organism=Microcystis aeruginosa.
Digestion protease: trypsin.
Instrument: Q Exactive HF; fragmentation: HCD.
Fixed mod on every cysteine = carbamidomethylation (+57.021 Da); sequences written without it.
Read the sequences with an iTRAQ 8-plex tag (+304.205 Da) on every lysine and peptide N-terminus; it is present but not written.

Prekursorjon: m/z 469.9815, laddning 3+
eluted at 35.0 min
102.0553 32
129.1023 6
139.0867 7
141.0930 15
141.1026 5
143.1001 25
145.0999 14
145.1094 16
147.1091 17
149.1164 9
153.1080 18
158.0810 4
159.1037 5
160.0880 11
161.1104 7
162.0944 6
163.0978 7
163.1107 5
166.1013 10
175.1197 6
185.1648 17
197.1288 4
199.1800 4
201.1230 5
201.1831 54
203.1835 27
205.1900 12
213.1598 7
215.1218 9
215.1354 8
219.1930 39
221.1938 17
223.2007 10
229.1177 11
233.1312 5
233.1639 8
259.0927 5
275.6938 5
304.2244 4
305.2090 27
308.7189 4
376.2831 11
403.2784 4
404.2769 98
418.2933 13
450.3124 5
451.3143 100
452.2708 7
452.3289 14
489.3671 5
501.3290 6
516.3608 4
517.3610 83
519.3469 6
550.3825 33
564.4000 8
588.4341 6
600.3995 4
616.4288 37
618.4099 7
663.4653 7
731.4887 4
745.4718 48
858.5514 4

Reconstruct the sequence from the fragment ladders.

The uncharged mass of the precursor at m/z 469.9815 (3+) is 1406.923 Da.

y series, read from the C-terminus, starting from water plus a proton (19.018):
y1 451.3143: +432.2965 = K(+304.21)
y2 550.3825: +99.0682 = V
y3 663.4653: +113.0828 = L/I
Delta mass, final y ion to intact peptide (MH+): 744.46 = residues left unassigned

Reading the b ions from the N-terminus, with a proton (1.007) as the start:
b1 404.2769: +403.2696 = V with the terminal +304.21
b2 517.3610: +113.0841 = L/I
b3 616.4288: +99.0678 = V
b4 745.4718: +129.0430 = E
b5 858.5514: +113.0796 = L/I
Beyond the last b ion, up to the whole peptide (MH+, less water): 531.37 = a gap consistent with K(+304.21) + V

It matches VLVELVK, which is 1406.932 Da by calculation. The masses do not tell L from I, so that choice is not read from the ladders.

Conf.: confident, 99%
Assigned peaks:
  102.0553 imm E
  185.1648 internal LV-CO
  201.1230 internal VE-CO
  213.1598 internal LV
  229.1177 internal VE
  275.6938 y(2)++
  305.2090 whole tag
  376.2831 a(1)
  404.2769 b(1)
  451.3143 y(1)
  489.3671 a(2)
  517.3610 b(2)
  550.3825 y(2)
  588.4341 a(3)
  616.4288 b(3)
  663.4653 y(3)
  745.4718 b(4)
  858.5514 b(5)